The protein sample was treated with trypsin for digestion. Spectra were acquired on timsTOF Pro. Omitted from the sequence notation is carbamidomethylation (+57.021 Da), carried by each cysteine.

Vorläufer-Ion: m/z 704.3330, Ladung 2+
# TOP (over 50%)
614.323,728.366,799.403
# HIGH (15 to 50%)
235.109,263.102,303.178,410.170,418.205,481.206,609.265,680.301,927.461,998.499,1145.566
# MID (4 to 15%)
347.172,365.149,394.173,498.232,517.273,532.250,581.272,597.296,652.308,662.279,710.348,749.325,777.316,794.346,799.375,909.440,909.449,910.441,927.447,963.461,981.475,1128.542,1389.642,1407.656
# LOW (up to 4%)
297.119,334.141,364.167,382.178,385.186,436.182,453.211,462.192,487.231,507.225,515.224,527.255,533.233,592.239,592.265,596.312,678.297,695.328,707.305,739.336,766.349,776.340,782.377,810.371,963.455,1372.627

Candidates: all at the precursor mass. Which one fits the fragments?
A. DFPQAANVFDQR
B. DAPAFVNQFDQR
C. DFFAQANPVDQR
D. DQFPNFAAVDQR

Answer: C
Count the b and y ions that match: 4 for A, 3 for B, 15 for C and 4 for D.

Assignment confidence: firm
Fragment matches: y2 = 303.178 | y3 = 418.205 | y4 = 517.273 | y5 = 614.323 | y6 = 728.366 | y7 = 799.403 | y8 = 927.461 | y9 = 998.499 | y10 = 1145.566 | b2 = 263.102 | b3 = 410.170 | b4 = 481.206 | b5 = 609.265 | b6 = 680.301 | b7 = 794.346 | y5-18 = 596.312 | y5-17 = 597.296 | y7-17 = 782.377 | y8-18 = 909.449 | y8-17 = 910.441 | y9-17 = 981.475 | y10-17 = 1128.542 | b5-17 = 592.239 | b7-18 = 776.340 | b7-17 = 777.316 | a2 = 235.109 | a3 = 382.178 | a4 = 453.211 | a5 = 581.272 | a6 = 652.308 | a7 = 766.349 | precursor-18(2+) = 695.328 | precursor = 1407.656 | int FAQ = 347.172